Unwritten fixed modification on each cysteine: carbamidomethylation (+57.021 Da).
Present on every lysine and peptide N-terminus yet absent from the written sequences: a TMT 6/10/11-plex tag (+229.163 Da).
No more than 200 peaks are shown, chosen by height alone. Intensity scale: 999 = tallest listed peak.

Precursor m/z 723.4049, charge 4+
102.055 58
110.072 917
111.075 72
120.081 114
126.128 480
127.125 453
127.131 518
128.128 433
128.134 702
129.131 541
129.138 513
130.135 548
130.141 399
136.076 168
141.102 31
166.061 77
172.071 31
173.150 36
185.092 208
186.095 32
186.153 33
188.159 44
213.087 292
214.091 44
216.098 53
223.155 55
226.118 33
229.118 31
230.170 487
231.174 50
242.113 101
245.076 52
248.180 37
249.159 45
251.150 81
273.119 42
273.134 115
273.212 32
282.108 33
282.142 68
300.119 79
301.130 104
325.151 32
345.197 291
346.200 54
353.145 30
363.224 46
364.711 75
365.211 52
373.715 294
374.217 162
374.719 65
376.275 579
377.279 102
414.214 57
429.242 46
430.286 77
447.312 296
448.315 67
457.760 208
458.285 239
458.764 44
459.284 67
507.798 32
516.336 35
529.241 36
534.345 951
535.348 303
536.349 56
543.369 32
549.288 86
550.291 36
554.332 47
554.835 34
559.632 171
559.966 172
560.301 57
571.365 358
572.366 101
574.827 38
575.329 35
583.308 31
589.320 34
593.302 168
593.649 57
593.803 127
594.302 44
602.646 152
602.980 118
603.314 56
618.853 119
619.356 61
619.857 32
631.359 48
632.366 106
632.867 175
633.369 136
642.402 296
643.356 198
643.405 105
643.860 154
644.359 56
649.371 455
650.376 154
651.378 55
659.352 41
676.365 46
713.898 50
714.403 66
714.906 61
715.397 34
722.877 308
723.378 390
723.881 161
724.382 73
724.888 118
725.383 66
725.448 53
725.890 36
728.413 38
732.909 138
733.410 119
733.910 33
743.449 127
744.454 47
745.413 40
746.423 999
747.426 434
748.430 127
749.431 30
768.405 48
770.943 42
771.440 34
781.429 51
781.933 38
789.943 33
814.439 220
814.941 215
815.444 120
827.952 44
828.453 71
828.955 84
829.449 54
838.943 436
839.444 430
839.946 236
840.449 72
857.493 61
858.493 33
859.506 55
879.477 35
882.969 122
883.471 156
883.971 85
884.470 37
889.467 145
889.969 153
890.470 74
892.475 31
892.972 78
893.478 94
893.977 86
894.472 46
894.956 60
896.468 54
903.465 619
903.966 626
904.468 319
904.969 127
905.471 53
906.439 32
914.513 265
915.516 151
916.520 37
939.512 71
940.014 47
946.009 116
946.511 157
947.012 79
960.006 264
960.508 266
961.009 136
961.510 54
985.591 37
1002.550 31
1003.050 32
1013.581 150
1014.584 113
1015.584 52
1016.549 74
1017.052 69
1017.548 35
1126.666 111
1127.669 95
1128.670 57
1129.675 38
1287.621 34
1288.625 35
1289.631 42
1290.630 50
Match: DILATNGVIHYIDELLIPDSAK with a sodium ion in place of a proton (+21.982 Da) (unlocalised)
Reliability: probable
Source protein: Transforming growth factor-beta-induced protein ig-h3 (TGFBI, Q15582)
Protein positions: 356-377
Precursor neutral mass: 2889.590 Da
Fragment ions:
mz,ion
110.072,imm(H)
111.075,imm(H) isotope
126.128,tag reporter
127.125,tag reporter
127.131,tag reporter
128.128,tag reporter
128.134,tag reporter
129.131,tag reporter
129.138,tag reporter
130.135,tag reporter
130.141,tag reporter
136.076,imm(Y)
172.071,int. NG
185.092,int. PD-CO
186.095,int. PD-CO isotope
213.087,int. PD
214.091,int. PD isotope
216.098,int. TN
223.155,int. IH-CO
229.118,int. ID
230.170,cleaved tag
231.174,cleaved tag isotope
251.150,int. IH
273.119,int. TNG
273.134,int. HY-CO
282.108,int. PDS-H2O
300.119,int. PDS
301.130,int. HY
345.197,b1
346.200,b1 isotope
364.711,y5-H2O++
365.211,y5-H2O++ isotope
373.715,y5++
374.217,y5++ isotope
374.719,y5++ 2nd isotope
376.275,y1
377.279,y1 isotope
414.214,int. IHY
430.286,a2
447.312,y2
448.315,y2 isotope
458.285,b2
459.284,b2 isotope
516.336,y3-H2O
529.241,int. HYID
534.345,y3
535.348,y3 isotope
536.349,y3 2nd isotope
543.369,a3
571.365,b3
572.366,b3 isotope
618.853,y9++
619.356,y9++ isotope
619.857,y9++ 2nd isotope
631.359,y4-H2O
632.366,b10++
642.402,b4
643.405,b4 isotope
649.371,y4
650.376,y4 isotope
651.378,y4 2nd isotope
676.365,y10++
713.898,b11++
714.403,b11++ isotope
714.906,b11++ 2nd isotope
728.413,y5-H2O
732.909,y11++
733.410,y11++ isotope
733.910,y11++ 2nd isotope
743.449,b5
744.454,b5 isotope
746.423,y5
747.426,y5 isotope
748.430,y5 2nd isotope
749.431,y5 3rd isotope
814.439,y12++
814.941,y12++ isotope
815.444,y12++ 2nd isotope
827.952,b13++
828.453,b13++ isotope
828.955,b13++ 2nd isotope
857.493,b6
858.493,b6 isotope
859.506,y6
882.969,y13++
883.471,y13++ isotope
883.971,y13++ 2nd isotope
884.470,y13++ 3rd isotope
894.956,b14-NH3++
903.465,b14++
903.966,b14++ isotope
904.468,b14++ 2nd isotope
904.969,b14++ 3rd isotope
914.513,b7
915.516,b7 isotope
916.520,b7 2nd isotope
939.512,y14++
940.014,y14++ isotope
960.006,b15++
960.508,b15++ isotope
961.009,b15++ 2nd isotope
961.510,b15++ 3rd isotope
985.591,a8
1013.581,b8
1014.584,b8 isotope
1015.584,b8 2nd isotope
1016.549,b16++
1017.052,b16++ isotope
1017.548,b16++ 2nd isotope
1126.666,b9
1127.669,b9 isotope
1128.670,b9 2nd isotope
1129.675,b9 3rd isotope

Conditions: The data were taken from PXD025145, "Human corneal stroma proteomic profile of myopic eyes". Source organism: Homo sapiens. Recorded for this sample: run type: fraction series; material: corneal stroma tissue (surgical lenticule); clinical group: myopia; tmt channels: low myopia (3 pools) and high myopia (3 pools); fraction: fraction 8. Peptides were generated by digestion with trypsin. The instrument in this experiment was Q Exactive; ions were fragmented by HCD.